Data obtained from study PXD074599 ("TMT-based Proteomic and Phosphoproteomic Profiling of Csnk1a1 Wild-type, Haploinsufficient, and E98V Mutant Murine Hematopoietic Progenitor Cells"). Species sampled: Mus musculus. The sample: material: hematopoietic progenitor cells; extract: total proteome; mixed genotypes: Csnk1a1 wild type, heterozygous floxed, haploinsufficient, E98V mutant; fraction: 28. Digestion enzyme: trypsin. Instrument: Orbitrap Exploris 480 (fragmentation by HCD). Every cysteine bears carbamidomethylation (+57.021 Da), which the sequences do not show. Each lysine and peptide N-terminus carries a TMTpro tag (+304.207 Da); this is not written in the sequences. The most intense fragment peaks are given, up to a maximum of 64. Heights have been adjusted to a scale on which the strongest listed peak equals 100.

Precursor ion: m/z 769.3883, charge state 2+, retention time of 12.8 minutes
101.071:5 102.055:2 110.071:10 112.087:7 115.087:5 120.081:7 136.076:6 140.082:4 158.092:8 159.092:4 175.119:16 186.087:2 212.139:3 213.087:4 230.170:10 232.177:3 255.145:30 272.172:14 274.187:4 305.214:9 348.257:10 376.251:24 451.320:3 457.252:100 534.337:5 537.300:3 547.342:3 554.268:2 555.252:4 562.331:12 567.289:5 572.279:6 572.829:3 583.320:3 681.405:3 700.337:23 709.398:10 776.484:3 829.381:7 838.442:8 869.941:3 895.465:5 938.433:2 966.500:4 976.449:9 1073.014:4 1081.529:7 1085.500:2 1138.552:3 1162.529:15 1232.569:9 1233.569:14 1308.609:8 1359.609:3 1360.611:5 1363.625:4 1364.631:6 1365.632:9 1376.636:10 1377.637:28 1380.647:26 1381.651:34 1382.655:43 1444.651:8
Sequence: AWFEGAN[Deamidated]GQPR
Confidence: 0.99
PTMs: deamidation on N7 | Elemental formula: C63[13C]7H101N17[15N]2O20 | Explained intensity: 55% | Bonds covered: 10 of 10 | Organism: Mus musculus | Measured neutral mass: 1536.762 Da | Residues whose order the peaks leave open: none
Fragment annotation: 175.12 is y1, 272.17 is y2, 457.25 is y4, 572.28 is y5, 700.34 is y7, 829.38 is y8, 976.45 is y9, 1162.53 is y10, 376.25 is b1, 562.33 is b2, 709.40 is b3, 838.44 is b4, 895.47 is b5, 966.50 is b6, 1081.53 is b7, 1138.55 is b8, 158.09 is y1-NH3, 255.15 is y2-NH3, 555.25 is y5-NH3, 348.26 is a1, 534.34 is a2, 681.41 is a3, 186.09 is int GQ, 101.07 is imm(Q), 102.06 is imm(E), 112.09 is imm(R-NH3), 120.08 is imm(F), 159.09 is imm(W), 305.21 is cleaved tag